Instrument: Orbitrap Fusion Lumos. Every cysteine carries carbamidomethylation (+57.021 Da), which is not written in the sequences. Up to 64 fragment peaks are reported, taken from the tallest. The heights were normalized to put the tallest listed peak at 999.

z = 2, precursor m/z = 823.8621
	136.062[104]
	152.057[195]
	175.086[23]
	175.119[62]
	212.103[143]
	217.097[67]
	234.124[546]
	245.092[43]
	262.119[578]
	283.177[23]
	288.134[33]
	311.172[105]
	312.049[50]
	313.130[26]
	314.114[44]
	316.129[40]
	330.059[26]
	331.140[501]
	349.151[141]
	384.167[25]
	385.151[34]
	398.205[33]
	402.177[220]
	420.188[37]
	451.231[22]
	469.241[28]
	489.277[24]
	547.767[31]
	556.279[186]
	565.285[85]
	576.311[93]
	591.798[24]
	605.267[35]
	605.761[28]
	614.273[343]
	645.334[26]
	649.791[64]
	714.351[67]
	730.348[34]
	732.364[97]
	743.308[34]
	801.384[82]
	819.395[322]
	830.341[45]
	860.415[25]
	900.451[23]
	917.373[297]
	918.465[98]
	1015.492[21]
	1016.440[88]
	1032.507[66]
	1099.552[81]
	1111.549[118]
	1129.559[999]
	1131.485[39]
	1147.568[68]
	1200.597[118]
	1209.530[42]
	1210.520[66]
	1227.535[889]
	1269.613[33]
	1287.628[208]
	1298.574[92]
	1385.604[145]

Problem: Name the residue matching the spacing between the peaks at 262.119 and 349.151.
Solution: The distance between the peaks is 87.032, which fits the residue mass of serine (S), 87.032.

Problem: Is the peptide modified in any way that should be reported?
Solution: Yes. The peptide carries the following: phosphorylation on S10.

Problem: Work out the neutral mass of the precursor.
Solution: Computed: 1645.710 Da. Method: (m/z − 1.00728) × 2.

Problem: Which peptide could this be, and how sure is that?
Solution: NFSAPNVSSS(+79.97)SNSLR
Probability: 0.85
Competing matches: NFSAPNVSSSS(+79.97)NSLR, 0.05; NFSAPNVSS(+79.97)SSNSLR, 0.05
The fragments leave the site open.

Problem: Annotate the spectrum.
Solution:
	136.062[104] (?)
	152.057[195] (?)
	175.086[23] (?)
	175.119[62] (y1+)
	212.103[143] (int(PN))
	217.097[67] (?)
	234.124[546] (a2+)
	245.092[43] (b2-NH3+)
	262.119[578] (b2+)
	283.177[23] (?)
	288.134[33] (?)
	311.172[105] (int(PNV))
	312.049[50] (?)
	313.130[26] (?)
	314.114[44] (?)
	316.129[40] (?)
	330.059[26] (?)
	331.140[501] (b3-H2O+)
	349.151[141] (b3+)
	384.167[25] (?)
	385.151[34] (?)
	398.205[33] (int(PNVS))
	402.177[220] (b4-H2O+)
	420.188[37] (b4+)
	451.231[22] (?)
	469.241[28] (?)
	489.277[24] (y4+)
	547.767[31] (?)
	556.279[186] (?)
	565.285[85] (y11-H3PO4++)
	576.311[93] (y5+)
	591.798[24] (?)
	605.267[35] (y11-H2O++)
	605.761[28] (y11-NH3++)
	614.273[343] (y11++)
	645.334[26] (y6-H3PO4+)
	649.791[64] (y12++)
	714.351[67] (?)
	730.348[34] (b7+)
	732.364[97] (y7-H3PO4+)
	743.308[34] (y6+)
	801.384[82] (?)
	819.395[322] (y8-H3PO4+)
	830.341[45] (y7+)
	860.415[25] (?)
	900.451[23] (?)
	917.373[297] (y8+)
	918.465[98] (y9-H3PO4+)
	1015.492[21] (?)
	1016.440[88] (y9+)
	1032.507[66] (y10-H3PO4+)
	1099.552[81] (?)
	1111.549[118] (?)
	1129.559[999] (y11-H3PO4+)
	1131.485[39] (?)
	1147.568[68] (?)
	1200.597[118] (y12-H3PO4+)
	1209.530[42] (y11-H2O+)
	1210.520[66] (y11-NH3+)
	1227.535[889] (y11+)
	1269.613[33] (?)
	1287.628[208] (y13-H3PO4+)
	1298.574[92] (y12+)
	1385.604[145] (y13+)